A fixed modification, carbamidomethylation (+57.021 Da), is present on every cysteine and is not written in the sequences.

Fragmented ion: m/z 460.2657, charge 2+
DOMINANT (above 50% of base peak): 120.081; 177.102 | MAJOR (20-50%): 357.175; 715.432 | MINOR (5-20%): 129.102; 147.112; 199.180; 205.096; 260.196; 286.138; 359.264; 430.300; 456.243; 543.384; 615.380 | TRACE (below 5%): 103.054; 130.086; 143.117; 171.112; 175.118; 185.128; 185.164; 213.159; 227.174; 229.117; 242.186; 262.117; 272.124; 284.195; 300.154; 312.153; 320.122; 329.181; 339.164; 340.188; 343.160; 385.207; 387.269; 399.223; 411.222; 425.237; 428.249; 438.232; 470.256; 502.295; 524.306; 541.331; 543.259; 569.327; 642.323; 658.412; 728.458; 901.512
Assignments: 147.11 (y1 +K), 260.20 (y2 +L), 359.26 (y3 +V), 430.30 (y4 +A), 543.38 (y5 +L), 658.41 (y6 +D), 715.43 (y7 +G), 205.10 (b2 +GF), 262.12 (b3 +G), 129.10 (y1-H2O), 130.09 (y1-NH3), 242.19 (y2-H2O), 543.26 (b6-H2O), 642.32 (b7-H2O), 177.10 (a2), 143.12 (int AV-CO), 171.11 (int AV), 185.13 (int LA), 185.16 (int VL-CO), 213.16 (int VL), 229.12 (int DL), 284.20 (int LAV), 286.14 (int GDL), 300.15 (int DLA), 320.12 (int FGD), 357.18 (int GDLA), 399.22 (int DLAV), 120.08 (imm. F)
Candidate: GFGDLAVLK
Posterior probability: 99%
Formula: C43H70N10O12
Theoretical neutral mass: 918.5175 Da
Precursor error: -0.7 ppm
Intensity explained: 83%
Bond coverage: 7 of 8
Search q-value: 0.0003
Residues the ladder does not order: G1-F2

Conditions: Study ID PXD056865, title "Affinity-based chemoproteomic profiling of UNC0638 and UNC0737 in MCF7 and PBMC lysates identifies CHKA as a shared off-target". Sample organism: Homo sapiens. Conditions of this sample: strain: peripheral blood mononuclear cells; material: whole cell lysate; extract: affinity pull-down on immobilised UNC0965 (biotinylated UNC0638). The sample was digested using trypsin. Measurements were performed with Q Exactive as the instrument. Note that fragments of known charge are reported as if singly charged.